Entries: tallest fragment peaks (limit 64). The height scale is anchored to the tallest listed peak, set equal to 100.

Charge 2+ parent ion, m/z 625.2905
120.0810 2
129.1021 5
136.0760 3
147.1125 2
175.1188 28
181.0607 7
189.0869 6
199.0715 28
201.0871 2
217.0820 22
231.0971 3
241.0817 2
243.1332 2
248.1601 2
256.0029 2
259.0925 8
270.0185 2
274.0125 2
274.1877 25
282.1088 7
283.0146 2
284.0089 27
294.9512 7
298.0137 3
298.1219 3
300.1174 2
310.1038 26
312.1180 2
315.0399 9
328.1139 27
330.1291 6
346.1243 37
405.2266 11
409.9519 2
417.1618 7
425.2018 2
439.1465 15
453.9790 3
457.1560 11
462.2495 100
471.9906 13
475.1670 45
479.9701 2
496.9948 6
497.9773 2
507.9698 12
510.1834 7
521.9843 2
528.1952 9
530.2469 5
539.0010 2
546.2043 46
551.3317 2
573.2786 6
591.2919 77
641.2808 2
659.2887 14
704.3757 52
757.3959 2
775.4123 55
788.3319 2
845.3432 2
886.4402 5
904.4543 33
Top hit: [+42.0106]-SSEEALEGMVR
Confidence in the match: very strong, 99%
Next best: none in contention
Explained intensity: 78%
Bonds covered: 9 of 10
Taxon: Homo sapiens
Precursor neutral mass: 1248.566 Da
Order not shown by the fragments: S1-S2
Peak labels: 175.1188 = y(1), 189.0869 = a(2), 199.0715 = b(2)-H2O, 201.0871 = int. EA, 217.0820 = b(2), 231.0971 = int. EE-CO, 241.0817 = int. EE-H2O, 243.1332 = int. LE, 259.0925 = int. EE, 274.1877 = y(2), 312.1180 = int. EEA-H2O, 328.1139 = b(3)-H2O, 330.1291 = int. EEA, 346.1243 = b(3), 405.2266 = y(3), 417.1618 = int. SEEA, 457.1560 = b(4)-H2O, 462.2495 = y(4), 475.1670 = b(4), 528.1952 = b(5)-H2O, 546.2043 = b(5), 573.2786 = y(5)-H2O, 591.2919 = y(5), 641.2808 = b(6)-H2O, 659.2887 = b(6), 704.3757 = y(6), 757.3959 = y(7)-H2O, 775.4123 = y(7), 788.3319 = b(7), 886.4402 = y(8)-H2O, 904.4543 = y(8)

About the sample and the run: The sample analysed here came from Homo sapiens. Ions fragmented via HCD.